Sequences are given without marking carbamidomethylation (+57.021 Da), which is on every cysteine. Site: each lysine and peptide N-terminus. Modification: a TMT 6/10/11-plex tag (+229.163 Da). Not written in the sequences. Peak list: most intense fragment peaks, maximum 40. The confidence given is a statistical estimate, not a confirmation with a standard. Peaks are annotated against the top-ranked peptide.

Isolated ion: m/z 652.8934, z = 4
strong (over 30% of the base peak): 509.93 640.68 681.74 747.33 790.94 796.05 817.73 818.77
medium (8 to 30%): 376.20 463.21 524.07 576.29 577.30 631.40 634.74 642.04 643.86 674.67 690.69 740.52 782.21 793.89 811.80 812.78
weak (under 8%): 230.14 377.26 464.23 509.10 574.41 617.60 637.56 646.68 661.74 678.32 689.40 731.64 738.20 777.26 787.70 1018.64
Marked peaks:
376.20  y_1
1018.64  y_5
509.93  y_5++
574.41  y_6++
674.67  y_8++
782.21  y_10++
640.68  y_11+++
740.52  y_14+++
576.29  b_3
689.40  b_4
524.07  b_5++
731.64  b_9++
796.05  b_10++
377.26  y_1 13C
Proposed sequence: CSVIKNTSLEPSTKK (very strong, 99%)
Mods: only the fixed ones; Molecular formula: C103[13C]16H206N24[15N]4O33S; Calculated mass: 2607.5441 Da; Share of listed intensity explained: 35%; Backbone bonds with an ion: 8 of 14; Observed mass: 2607.544 Da; Residues the ladder does not order: S2-V3, N6-T7, S8-L9, P11-K14

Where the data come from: The biological source of the sample is Saccharomyces cerevisiae. Conditions of this sample: run type: fraction series; method: TMT 2-plex, multinotch SPS-MS3, Orbitrap Fusion; fraction: super-fraction 4. The fragment scans are low resolution (about ±0.5 m/z).